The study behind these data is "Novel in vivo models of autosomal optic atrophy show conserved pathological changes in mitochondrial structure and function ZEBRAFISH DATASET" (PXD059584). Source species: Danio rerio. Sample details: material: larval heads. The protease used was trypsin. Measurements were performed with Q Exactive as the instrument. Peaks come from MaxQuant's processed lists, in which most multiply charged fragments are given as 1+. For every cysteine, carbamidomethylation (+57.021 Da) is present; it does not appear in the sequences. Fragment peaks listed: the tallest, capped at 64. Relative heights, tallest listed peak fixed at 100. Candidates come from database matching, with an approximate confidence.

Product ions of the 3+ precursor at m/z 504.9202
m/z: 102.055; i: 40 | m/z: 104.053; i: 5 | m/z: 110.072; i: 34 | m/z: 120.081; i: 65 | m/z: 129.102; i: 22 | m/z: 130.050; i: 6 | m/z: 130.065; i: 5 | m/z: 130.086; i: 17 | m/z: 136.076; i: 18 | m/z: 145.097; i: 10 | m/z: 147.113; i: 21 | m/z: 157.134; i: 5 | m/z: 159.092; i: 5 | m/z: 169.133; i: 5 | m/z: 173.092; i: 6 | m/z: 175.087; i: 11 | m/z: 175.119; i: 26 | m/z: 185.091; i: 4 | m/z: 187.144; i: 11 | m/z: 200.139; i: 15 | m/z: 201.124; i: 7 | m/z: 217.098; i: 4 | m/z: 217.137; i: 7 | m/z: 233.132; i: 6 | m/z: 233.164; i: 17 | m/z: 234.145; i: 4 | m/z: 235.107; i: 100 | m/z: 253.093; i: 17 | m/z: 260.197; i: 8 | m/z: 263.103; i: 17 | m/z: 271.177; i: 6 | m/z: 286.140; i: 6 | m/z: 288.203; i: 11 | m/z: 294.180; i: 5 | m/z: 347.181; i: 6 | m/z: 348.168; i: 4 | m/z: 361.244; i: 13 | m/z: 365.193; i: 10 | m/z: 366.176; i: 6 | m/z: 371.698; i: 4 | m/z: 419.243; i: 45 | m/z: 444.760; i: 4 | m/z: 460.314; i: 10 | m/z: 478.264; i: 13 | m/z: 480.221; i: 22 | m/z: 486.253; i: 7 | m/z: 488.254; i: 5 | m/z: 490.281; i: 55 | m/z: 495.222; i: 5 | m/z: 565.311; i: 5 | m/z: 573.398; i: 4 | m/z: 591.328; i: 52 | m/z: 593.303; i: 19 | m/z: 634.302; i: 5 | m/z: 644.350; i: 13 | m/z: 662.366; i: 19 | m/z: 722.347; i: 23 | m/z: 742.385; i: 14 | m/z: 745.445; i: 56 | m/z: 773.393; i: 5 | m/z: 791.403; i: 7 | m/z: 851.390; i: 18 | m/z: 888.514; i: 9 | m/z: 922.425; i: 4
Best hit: NLHDLEEATAMIR [99%]
Modified residues: none
Theoretical neutral mass: 1511.7402 Da
Explained intensity: 45%
Backbone bonds with an ion: 10 of 12
Protein match: T-complex protein 1 subunit theta isoform X1 (cct8, A0ACD6B7F7)
Protein's organism: Danio rerio
Neutral mass: 1511.739 Da
Residues whose order the peaks leave open: N1-H3
Identified fragments: {"imm. E": 102.055, "imm. M": 104.053, "imm. H": 110.072, "y1": 175.119, "a2": 200.139, "y2-17": 271.177, "y2": 288.203, "b3-18": 347.181, "b3-17": 348.168, "b3": 365.193, "internal LHD": 366.176, "y3": 419.243, "b4": 480.221, "y4": 490.281, "internal HDLE": 495.222, "a5": 565.311, "y5": 591.328, "b5": 593.303, "y11-18^2": 634.302, "y6-18": 644.350, "y6": 662.366, "b6": 722.347, "y7-18": 773.393, "y7": 791.403, "b7": 851.390, "b8": 922.425}